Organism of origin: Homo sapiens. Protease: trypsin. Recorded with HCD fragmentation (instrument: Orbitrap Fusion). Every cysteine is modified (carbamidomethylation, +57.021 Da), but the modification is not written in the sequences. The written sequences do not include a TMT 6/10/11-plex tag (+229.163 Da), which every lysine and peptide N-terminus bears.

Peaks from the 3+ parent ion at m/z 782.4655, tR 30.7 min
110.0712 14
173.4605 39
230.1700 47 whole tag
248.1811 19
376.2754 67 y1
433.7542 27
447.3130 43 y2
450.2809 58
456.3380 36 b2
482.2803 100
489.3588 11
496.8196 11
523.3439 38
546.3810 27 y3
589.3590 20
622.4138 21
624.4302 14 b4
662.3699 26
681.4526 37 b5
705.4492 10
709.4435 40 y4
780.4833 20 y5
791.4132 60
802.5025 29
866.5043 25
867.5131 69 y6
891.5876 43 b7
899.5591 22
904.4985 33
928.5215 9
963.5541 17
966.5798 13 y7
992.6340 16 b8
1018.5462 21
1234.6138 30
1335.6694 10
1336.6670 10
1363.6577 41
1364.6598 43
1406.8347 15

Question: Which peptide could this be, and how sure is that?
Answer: LIPAGPITQGTTVSAYVAK (prob. 0.99)

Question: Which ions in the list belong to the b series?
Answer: b2, b4, b5, b7 and b8.

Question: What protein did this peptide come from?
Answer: cAMP and cAMP-inhibited cGMP 3',5'-cyclic phosphodiesterase 10A (PDE10A, Q9Y233), residues 415 to 433.